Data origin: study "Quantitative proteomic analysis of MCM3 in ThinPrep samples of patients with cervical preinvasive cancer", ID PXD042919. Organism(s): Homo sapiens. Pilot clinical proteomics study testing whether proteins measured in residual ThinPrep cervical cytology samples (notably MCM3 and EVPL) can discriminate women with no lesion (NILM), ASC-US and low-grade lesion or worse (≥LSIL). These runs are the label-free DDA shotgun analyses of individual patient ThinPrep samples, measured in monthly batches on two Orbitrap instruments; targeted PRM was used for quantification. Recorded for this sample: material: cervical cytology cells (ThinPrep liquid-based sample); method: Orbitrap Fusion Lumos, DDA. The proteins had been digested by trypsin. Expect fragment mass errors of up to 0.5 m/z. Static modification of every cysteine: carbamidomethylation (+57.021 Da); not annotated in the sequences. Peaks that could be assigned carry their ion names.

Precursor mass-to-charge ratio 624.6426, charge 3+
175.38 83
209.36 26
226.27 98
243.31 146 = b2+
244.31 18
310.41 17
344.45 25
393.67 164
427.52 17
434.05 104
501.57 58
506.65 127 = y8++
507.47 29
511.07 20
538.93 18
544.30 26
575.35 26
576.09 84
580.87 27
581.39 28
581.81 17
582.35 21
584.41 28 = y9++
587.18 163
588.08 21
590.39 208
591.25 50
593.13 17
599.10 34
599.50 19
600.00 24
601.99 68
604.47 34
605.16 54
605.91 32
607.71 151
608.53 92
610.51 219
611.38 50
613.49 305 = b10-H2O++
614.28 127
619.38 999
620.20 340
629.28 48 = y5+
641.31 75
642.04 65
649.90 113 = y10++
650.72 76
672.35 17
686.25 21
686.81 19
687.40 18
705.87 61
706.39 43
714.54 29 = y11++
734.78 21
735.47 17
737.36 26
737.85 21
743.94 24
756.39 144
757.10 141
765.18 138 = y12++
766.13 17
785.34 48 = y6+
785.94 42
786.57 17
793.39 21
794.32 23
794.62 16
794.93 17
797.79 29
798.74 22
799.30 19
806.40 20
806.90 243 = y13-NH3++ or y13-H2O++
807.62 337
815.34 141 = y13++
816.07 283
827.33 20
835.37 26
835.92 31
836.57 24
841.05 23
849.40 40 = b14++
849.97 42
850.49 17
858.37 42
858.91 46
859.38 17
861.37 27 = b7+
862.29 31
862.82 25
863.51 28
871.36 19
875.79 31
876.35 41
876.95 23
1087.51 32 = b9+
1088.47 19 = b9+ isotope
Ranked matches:
1. NQTTEMRPERQPQTR, almost certain
Mods: none
Elemental formula: C74H126N28O27S
Backbone bonds with an ion: 9 of 14
Protein's organism: Homo sapiens